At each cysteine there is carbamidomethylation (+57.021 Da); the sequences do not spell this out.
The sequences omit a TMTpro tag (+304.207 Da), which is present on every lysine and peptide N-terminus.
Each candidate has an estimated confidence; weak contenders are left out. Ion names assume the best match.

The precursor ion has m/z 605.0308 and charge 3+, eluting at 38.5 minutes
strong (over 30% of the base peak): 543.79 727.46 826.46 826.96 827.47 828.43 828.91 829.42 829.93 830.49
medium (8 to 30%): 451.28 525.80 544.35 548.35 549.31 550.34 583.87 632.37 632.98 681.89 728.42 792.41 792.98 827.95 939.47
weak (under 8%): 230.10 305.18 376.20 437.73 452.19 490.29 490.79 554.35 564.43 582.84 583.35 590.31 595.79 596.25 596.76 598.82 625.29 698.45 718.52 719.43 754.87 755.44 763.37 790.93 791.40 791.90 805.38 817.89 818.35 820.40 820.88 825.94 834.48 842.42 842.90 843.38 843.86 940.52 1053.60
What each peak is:
y1 +K	451.28
y2 +I	564.43
y3 +Y	727.46
y4 +D	842.42
y5 +P	939.47
y6++ +R	548.35
b1 +A	376.20
b3 +LT	590.31
b4 +Q	718.52
b5++ +R	437.73
b7++ +PD	543.79
b8++ +Y	625.29
b9++ +I	681.89
y1 M+1	452.19
y3 M+1	728.42
y5 M+1	940.52
ID: ALTQRPDYIK
Conf.: secure
Precursor mass error: -2.7 ppm
Bond coverage: 8 of 9
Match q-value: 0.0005
Source protein: Anaphase-promoting complex subunit 7 (ANAPC7, Q9UJX3)
Location: 434-443
Taxon: Homo sapiens
Residues the ladder does not order: L2-T3

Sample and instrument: Organism of origin: Homo sapiens. Proteins were digested with trypsin. Frag. method: CID. MS2 resolution: low (0.5 m/z tolerance).